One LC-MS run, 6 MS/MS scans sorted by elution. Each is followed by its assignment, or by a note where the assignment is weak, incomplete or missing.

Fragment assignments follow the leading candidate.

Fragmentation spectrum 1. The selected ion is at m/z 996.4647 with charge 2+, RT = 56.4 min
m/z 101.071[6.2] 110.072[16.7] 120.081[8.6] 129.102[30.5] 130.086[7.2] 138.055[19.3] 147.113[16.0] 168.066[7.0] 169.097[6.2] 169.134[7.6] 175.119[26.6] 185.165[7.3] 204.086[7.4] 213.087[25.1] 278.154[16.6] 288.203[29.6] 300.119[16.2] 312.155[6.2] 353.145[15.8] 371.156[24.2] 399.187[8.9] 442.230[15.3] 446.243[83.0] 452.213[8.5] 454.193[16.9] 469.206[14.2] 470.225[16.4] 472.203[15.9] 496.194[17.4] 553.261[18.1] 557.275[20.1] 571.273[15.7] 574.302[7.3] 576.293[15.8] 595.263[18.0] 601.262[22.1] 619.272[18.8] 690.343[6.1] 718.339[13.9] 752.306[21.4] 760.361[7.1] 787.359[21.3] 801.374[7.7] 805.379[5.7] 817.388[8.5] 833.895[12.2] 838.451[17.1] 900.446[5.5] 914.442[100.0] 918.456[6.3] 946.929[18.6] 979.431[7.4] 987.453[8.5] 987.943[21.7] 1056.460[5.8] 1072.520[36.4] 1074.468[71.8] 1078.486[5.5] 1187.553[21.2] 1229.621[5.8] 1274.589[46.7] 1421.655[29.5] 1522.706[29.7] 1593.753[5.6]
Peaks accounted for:
- 147.113: y1
- 278.154: y2
- 446.243: y4
- 574.302: y5
- 760.361: y7
- 817.388: y8
- 914.442: y9
- 1074.468: y10
- 1187.553: y11
- 1274.589: y12
- 1421.655: y13
- 1522.706: y14
- 1593.753: y15
- 946.929: y18++
- 312.155: b3
- 399.187: b4
- 470.225: b5
- 571.273: b6
- 718.339: b7
- 805.379: b8
- 918.456: b9
- 1078.486: b10
- 129.102: y1-H2O
- 130.086: y1-NH3
- 557.275: y5-NH3
- 1056.460: y10-H2O
- 452.213: b5-H2O
- 553.261: b6-H2O
- 787.359: b8-H2O
- 900.446: b9-H2O
- 169.134: a2
- 442.230: a5
- 690.343: a7
- 987.453: prec-H2O++
- 987.943: prec-NH3++
- 169.097: internal-PA
- 213.087: internal-PD
- 300.119: internal-PDS
- 371.156: internal-PDSA
- 469.206: internal-PGGEQ
- 472.203: internal-PDSAT
- 619.272: internal-PDSATF
- 101.071: imm Q
- 120.081: imm F
Candidates:
1. VPDSATFSIC(cam)PGGEQPAMK [99%]
Molecular formula: C85H134N22O29S2
Theoretical neutral mass: 1990.9128 Da
Intensity explained: 72%
Backbone bonds with an ion: 15 of 18
Residues whose order the peaks leave open: P2-D3, G13-E14, P16-A17

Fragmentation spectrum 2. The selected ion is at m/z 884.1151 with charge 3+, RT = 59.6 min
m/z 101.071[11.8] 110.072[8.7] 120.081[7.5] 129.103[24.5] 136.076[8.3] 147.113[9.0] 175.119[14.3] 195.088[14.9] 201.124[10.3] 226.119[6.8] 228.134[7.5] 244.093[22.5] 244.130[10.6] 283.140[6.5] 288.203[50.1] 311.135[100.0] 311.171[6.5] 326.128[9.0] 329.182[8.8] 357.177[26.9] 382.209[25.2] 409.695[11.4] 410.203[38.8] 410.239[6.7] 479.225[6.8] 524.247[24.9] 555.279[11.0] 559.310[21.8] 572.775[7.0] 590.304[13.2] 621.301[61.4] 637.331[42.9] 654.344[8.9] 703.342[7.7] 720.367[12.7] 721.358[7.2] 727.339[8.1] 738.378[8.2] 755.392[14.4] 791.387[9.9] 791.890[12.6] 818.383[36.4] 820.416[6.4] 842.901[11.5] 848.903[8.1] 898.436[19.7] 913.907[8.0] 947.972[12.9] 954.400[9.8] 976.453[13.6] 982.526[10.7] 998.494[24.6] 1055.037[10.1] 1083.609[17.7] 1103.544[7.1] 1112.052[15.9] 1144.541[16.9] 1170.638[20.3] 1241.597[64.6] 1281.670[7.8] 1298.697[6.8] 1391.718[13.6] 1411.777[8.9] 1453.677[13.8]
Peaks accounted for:
- 175.119: y1
- 288.203: y2
- 818.383: y7
- 409.695: y7++
- 976.453: y9
- 524.247: y10++
- 1144.541: y11
- 572.775: y11++
- 1241.597: y12
- 621.301: y12++
- 1453.677: y14
- 727.339: y14++
- 791.387: y15++
- 848.903: y16++
- 898.436: y17++
- 947.972: y18++
- 998.494: y19++
- 1055.037: y20++
- 1112.052: y21++
- 1103.544: y21-NH3++
- 311.135: b3-NH3
- 410.203: b4-NH3
- 637.331: b6-NH3
- 738.378: b7-NH3
- 1391.718: b13-NH3
- 101.071: a1
- 201.124: internal-TV
- 226.119: internal-PAG
- 228.134: internal-QV
- 244.130: internal-DK
- 311.171: internal-NLT-H2O
- 329.182: internal-NLT
- 791.890: y15++ isotope
Candidates:
1. QAQVNLTVVDKPDPPAGTPC(cam)ASDIR isolated at M+1 [90%]
Molecular formula: C112H185N33O39S
Theoretical neutral mass: 2648.3228 Da
Intensity explained: 65%
Backbone bonds with an ion: 15 of 24
Residues whose order the peaks leave open: Q1-V4, P12-D13, G17-T18, P19-D23
Further peaks fit a co-eluting peptide: NEIIQSPISQVPSVEK/2 at m/z 884.48, with y1 147.113, b2 244.093, b3 357.177, y5 559.310, b9 982.526, y10 1083.609, y11 1170.638, y12 1298.697, y13 1411.777

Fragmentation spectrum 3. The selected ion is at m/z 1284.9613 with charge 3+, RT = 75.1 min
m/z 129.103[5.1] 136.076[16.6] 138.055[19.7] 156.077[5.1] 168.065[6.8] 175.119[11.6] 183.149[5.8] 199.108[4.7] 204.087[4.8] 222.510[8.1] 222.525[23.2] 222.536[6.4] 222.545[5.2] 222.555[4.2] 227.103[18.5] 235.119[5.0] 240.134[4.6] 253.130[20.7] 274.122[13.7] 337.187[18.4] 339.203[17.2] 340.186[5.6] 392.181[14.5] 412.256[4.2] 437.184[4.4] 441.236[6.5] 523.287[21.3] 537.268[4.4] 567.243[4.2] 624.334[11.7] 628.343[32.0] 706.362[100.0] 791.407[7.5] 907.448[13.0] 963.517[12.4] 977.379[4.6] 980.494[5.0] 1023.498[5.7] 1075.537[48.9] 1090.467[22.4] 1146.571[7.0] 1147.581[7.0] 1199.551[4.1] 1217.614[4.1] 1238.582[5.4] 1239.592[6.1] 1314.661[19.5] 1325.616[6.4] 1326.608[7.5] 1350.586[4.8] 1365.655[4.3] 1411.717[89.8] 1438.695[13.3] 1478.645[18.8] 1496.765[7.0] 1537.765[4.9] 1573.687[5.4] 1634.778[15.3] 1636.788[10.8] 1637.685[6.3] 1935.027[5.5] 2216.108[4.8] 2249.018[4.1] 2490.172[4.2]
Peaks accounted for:
- 175.119: y1
- 907.448: y9
- 1075.537: y11
- 1146.571: y12
- 1217.614: y13
- 1314.661: y14
- 1411.717: y15
- 706.362: y15++
- 1090.467: b10
- 1350.586: b12
- 1478.645: b13
- 337.187: b4-H2O
- 567.243: b6-NH3
- 183.149: a2
- 199.108: internal-TP
- 227.103: internal-PE
- 240.134: internal-PAA
- 339.203: internal-PLQ
- 340.186: internal-PEI
- 392.181: internal-LYD
- 441.236: internal-PEIT
- 523.287: internal-PSPLQ
- 136.076: imm Y
- 1147.581: y12 isotope
Candidates:
1. LPGSDNLYDDPYQPEITPSPLQPPAAPAPTSTTSSAR isolated at M+1 [90%]
Molecular formula: C169H259N43O60
Theoretical neutral mass: 3850.8537 Da
Intensity explained: 59%
Backbone bonds with an ion: 10 of 36
Residues whose order the peaks leave open: L1-D10, P11-Y12, P14-Q22, P27-A28, P29-A36

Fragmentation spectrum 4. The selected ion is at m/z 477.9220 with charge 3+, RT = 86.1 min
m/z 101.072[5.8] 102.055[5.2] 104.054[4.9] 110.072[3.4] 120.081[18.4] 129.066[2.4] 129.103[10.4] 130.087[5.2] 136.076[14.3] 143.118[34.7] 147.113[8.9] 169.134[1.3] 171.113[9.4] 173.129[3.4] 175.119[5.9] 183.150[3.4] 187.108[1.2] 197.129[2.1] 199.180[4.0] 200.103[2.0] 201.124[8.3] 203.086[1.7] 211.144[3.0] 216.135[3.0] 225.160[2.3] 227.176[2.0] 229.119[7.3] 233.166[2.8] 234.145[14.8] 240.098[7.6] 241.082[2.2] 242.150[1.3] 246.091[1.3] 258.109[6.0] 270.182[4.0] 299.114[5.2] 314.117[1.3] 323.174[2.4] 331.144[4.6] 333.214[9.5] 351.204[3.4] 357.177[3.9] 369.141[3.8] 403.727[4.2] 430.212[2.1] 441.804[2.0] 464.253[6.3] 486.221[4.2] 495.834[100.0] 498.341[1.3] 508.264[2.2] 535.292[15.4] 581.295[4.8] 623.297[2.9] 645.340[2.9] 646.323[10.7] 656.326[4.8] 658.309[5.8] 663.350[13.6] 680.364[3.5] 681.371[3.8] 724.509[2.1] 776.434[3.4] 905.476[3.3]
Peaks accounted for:
- 147.113: y1
- 234.145: y2
- 333.214: y3
- 464.253: y4
- 535.292: y5
- 663.350: y6
- 776.434: y7
- 905.476: y8
- 171.113: b2
- 270.182: b3
- 656.326: b6
- 129.103: y1-H2O
- 130.087: y1-NH3
- 216.135: y2-H2O
- 645.340: y6-H2O
- 646.323: y6-NH3
- 323.174: y6-H2O++
- 508.264: y9-H2O++
- 143.118: a2
- 331.144: internal-QAM
- 357.177: internal-VEQ
- 430.212: internal-QAMV
- 486.221: internal-VEQE
- 101.072: imm Q
- 102.055: imm E
- 104.054: imm M
Candidates:
1. GIVEQEIQAMVSK [99%]
Molecular formula: C61H106N16O21S
Theoretical neutral mass: 1430.7439 Da
Intensity explained: 44%
Backbone bonds with an ion: 10 of 12
Residues whose order the peaks leave open: G1-I2, E4-Q5

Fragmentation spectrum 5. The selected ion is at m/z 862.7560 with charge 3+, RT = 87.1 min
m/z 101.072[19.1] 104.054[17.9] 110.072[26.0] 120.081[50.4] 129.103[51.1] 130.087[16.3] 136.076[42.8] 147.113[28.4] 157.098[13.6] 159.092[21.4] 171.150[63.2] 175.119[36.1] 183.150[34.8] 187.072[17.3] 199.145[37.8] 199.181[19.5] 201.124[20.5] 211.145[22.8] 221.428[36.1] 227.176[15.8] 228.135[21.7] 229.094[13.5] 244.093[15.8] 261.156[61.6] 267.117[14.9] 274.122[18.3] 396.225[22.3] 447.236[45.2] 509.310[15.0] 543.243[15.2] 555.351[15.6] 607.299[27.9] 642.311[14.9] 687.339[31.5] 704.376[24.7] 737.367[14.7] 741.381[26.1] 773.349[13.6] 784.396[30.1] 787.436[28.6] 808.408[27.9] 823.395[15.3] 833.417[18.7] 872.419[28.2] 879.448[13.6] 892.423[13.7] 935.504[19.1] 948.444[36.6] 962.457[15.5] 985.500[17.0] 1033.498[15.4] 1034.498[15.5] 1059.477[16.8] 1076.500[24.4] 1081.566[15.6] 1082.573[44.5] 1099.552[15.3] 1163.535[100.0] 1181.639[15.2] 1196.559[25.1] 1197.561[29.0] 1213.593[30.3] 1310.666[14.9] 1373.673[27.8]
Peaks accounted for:
- 147.113: y1
- 261.156: y2
- 447.236: y3
- 704.376: y6
- 833.417: y7
- 948.444: y8
- 1076.500: y9
- 1163.535: y10
- 1373.673: y12
- 687.339: y12++
- 199.145: b2
- 741.381: b7
- 872.419: b8
- 985.500: b9
- 1099.552: b10
- 1213.593: b11
- 129.103: y1-H2O
- 130.087: y1-NH3
- 1059.477: y9-NH3
- 1196.559: b11-NH3
- 171.150: a2
- 157.098: internal-VG
- 183.150: internal-PL-CO
- 187.072: internal-EG
- 201.124: internal-LS
- 211.145: internal-PL
- 228.135: internal-IN
- 229.094: internal-NN
- 244.093: internal-QD
- 101.072: imm Q
- 104.054: imm M
- 159.092: imm W
- 1197.561: b11-NH3 isotope
Candidates:
1. VVGQQ(deam)DLMINNPLSQDEGSLWNK [55%]
2. VVGQ(deam)QDLMINNPLSQDEGSLWNK [40%]

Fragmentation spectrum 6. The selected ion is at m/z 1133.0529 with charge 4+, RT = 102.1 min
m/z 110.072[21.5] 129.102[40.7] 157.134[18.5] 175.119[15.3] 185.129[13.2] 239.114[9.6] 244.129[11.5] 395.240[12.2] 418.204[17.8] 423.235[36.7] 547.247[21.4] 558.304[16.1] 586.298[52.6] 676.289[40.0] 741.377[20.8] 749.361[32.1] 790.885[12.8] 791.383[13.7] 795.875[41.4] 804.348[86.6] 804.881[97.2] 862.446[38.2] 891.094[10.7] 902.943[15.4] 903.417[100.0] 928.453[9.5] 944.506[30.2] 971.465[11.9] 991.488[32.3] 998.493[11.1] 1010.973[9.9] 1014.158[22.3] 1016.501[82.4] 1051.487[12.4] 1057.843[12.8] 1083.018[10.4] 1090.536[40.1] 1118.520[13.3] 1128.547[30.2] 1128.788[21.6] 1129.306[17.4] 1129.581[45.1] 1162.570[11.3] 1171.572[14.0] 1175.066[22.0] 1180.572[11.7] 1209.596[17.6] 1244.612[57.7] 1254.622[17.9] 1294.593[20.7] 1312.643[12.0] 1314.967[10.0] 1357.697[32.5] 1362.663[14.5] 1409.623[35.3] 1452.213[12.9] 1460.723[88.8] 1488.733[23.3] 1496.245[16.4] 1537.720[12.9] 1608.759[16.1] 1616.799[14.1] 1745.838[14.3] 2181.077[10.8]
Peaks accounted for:
- 175.119: y1
- 418.204: y3
- 547.247: y4
- 676.289: y5
- 804.348: y6
- 903.417: y7
- 1016.501: y8
- 1129.581: y9
- 1244.612: y10
- 1357.697: y11
- 1488.733: y12
- 1616.799: y13
- 1745.838: y14
- 998.493: y16++
- 1090.536: y18++
- 1254.622: y21++
- 1362.663: y23++
- 1460.723: y25++
- 1496.245: y26++
- 1314.967: y34+++
- 185.129: b2
- 423.235: b4
- 586.298: b5
- 749.361: b6
- 862.446: b7
- 991.488: b8
- 1294.593: b11
- 1409.623: b12
- 1537.720: b13
- 1608.759: b14
- 804.881: b14++
- 902.943: b16++
- 1010.973: b18++
- 1118.520: b20++
- 1175.066: b21++
- 928.453: b25+++
- 971.465: b26+++
- 1014.158: b27+++
- 1057.843: b28+++
- 1171.572: b31+++
- 1452.213: y25-NH3++
- 795.875: b14-H2O++
- 157.134: a2
- 395.240: a4
- 558.304: a5
- 1128.547: prec-NH3++++
- 239.114: internal-TH
- 244.129: internal-DK
- 110.072: imm H
Candidates:
1. AITHYYIETSDDKAPVTDTNIPSHLEQMLDILVQEENER isolated at M+1 [90%]
Molecular formula: C196H307N51O70S
Theoretical neutral mass: 4527.1752 Da
Intensity explained: 85%
Backbone bonds with an ion: 28 of 38
Residues whose order the peaks leave open: A1-I2, T3-H4, T9-D11, P15-V16, T17-D18, T19-N20, P22-S23, H24-L25, N37-E38

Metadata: Taxon: Homo sapiens. Sample details: material: kidney tissue; method: LC-MS/MS, Q Exactive HF. enzyme=trypsin. Ion dissociation was performed by HCD.